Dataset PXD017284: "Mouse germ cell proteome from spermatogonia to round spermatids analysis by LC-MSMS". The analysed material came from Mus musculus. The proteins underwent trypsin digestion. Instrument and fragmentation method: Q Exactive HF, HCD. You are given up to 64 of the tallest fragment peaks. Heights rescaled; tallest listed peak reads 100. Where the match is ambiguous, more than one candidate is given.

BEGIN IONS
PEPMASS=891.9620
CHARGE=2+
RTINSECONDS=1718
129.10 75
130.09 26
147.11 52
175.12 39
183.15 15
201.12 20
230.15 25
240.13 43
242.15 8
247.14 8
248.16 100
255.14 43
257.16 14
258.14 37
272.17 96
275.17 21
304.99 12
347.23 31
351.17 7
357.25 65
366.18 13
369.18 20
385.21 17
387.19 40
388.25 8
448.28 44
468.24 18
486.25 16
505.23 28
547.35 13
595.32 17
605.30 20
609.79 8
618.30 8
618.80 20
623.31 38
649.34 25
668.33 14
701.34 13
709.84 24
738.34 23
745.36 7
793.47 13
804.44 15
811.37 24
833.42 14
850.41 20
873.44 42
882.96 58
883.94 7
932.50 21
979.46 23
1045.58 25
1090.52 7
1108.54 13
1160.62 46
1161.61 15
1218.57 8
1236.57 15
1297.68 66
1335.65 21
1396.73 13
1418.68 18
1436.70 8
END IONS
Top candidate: EKEVHDLQEQVTVTK - 99%
Precursor mass error: -3.6 ppm; Intensity explained: 69%; Cleavages seen: 13 of 14; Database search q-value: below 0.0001; Protein match: Synaptonemal complex protein 1 (Sycp1, Q62209); Protein's organism: Mus musculus; Measured neutral mass: 1781.909 Da
Fragment ions:
147.11 → y1
248.16 → y2
347.23 → y3
448.28 → y4
547.35 → y5
804.44 → y7
932.50 → y8
1045.58 → y9
1160.62 → y10
1297.68 → y11
649.34 → y11²⁺
1396.73 → y12
258.14 → b2
387.19 → b3
486.25 → b4
623.31 → b5
738.34 → b6
979.46 → b8
1108.54 → b9
1236.57 → b10
618.80 → b10²⁺
1335.65 → b11
668.33 → b11²⁺
1436.70 → b12
129.10 → y1-H2O
130.09 → y1-NH3
240.13 → b2-H2O
369.18 → b3-H2O
468.24 → b4-H2O
605.30 → b5-H2O
833.42 → b7-H2O
1090.52 → b9-H2O
1218.57 → b10-H2O
609.79 → b10-H2O²⁺
1418.68 → b12-H2O
709.84 → b12-H2O²⁺
230.15 → a2
595.32 → a5
882.96 → prec-H2O²⁺
201.12 → internal VT
242.15 → internal LQ
366.18 → internal EVH